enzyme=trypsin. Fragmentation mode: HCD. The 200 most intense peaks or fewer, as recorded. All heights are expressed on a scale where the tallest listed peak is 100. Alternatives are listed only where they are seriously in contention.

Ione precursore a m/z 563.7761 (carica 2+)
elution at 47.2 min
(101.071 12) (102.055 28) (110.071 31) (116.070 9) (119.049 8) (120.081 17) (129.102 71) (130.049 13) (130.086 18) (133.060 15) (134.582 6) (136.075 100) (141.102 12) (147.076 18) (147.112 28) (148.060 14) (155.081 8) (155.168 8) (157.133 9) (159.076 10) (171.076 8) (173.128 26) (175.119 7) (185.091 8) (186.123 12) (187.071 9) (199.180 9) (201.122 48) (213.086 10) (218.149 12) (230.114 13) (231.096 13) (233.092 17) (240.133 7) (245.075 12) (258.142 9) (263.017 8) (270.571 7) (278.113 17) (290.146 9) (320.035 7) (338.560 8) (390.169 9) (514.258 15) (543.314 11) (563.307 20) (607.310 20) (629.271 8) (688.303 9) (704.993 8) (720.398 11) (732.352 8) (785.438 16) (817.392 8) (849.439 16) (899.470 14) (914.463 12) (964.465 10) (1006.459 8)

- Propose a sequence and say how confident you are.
  1. YNEIM[+15.9949]EIAK, probability 99%

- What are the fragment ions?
  immonium Y at 136.075 | y1-18 at 129.102 | y2-17 at 201.122 | immonium E at 102.055 | y1 at 147.112 | y5 at 607.310 | y1-17 at 130.086 | b2 at 278.113 | y7-64 at 785.438 | y7 at 849.439 | y2 at 218.149 | y5-64 at 543.314 | y6 at 720.398 | internal EIM[+15.9949] at 390.169